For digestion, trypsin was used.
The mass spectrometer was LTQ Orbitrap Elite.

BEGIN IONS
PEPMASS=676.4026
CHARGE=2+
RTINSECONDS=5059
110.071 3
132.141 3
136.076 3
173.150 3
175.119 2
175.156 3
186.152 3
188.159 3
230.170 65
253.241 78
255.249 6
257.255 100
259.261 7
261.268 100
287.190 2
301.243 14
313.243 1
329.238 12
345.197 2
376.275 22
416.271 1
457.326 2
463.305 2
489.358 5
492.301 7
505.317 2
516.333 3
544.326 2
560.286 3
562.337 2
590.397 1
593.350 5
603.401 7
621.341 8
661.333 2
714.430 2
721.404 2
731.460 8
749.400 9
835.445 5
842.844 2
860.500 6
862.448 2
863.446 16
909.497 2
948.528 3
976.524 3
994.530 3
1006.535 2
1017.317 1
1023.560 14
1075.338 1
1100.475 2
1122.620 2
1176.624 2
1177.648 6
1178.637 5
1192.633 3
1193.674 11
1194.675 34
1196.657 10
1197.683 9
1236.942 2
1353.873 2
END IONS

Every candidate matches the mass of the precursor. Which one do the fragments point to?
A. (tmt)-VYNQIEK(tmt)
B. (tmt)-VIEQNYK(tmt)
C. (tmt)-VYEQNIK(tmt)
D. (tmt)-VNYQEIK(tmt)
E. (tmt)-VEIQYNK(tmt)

The answer is C. How many b and y ions match? 7 for A, 4 for B, 12 for C, 6 for D and 4 for E.

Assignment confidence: high
Peak identities: 136.08 imm. Y | 230.17 tag ion | 301.24 a_1 | 329.24 b_1 | 376.28 y_1 | 489.36 y_2 | 492.30 b_2 | 593.35 a_3 | 603.40 y_3 | 621.34 b_3 | 714.43 y_4-NH3 | 721.40 a_4 | 731.46 y_4 | 749.40 b_4 | 835.45 a_5 | 860.50 y_5 | 863.45 b_5 | 948.53 a_6 | 976.52 b_6 | 1006.54 y_6-NH3 | 1023.56 y_6